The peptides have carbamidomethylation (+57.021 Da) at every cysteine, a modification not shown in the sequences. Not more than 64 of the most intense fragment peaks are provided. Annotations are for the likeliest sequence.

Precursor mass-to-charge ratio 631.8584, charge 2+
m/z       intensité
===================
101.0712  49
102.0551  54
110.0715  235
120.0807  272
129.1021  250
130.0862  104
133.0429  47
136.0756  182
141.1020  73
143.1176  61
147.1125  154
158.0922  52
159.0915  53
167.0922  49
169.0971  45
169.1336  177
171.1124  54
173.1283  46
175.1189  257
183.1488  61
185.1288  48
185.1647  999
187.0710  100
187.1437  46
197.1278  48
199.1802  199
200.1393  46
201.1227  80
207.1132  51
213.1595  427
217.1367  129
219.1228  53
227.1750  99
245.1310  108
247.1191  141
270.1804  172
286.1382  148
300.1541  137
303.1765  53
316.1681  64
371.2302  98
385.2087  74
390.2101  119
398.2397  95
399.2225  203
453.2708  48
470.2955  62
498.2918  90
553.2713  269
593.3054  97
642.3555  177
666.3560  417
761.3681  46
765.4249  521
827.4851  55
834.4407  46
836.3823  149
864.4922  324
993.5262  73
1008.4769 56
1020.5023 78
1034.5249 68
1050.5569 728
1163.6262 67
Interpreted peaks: y1 at 175.1189, y3 at 303.1765, y4 at 390.2101, y5 at 553.2713, y6 at 666.3560, y7 at 765.4249, y8 at 864.4922, y9 at 993.5262, y10 at 1050.5569, b2 at 213.1595, b3 at 270.1804, b4 at 399.2225, b5 at 498.2918, y1-NH3 at 158.0922, a2 at 185.1647, a4 at 371.2302, a5 at 470.2955, internal LG-CO at 143.1176, internal LG at 171.1124, internal GE at 187.0710, internal GEV at 286.1382, internal LGE at 300.1541, internal GEVV at 385.2087, E immonium at 102.0551, Y immonium at 136.0756
Peptide call: VLGEVVLYSGAR, probability 99%
Monoisotopic mass: 1261.7030 Da
Precursor mass error: -0.6 ppm
Cleavages seen: 9 of 11
Protein match: Valine--tRNA ligase (VARS1, P26640)
Location: 203-214
Precursor neutral mass: 1261.702 Da
Order not shown by the fragments: V1-L2, G10-A11

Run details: Source species: Homo sapiens. Sample conditions: run type: fraction series; strain: HCCLM3; material: cells; health: hepatocellular carcinoma; method: Q Exactive, data-dependent LC-MS/MS. Fragmentation technique: HCD.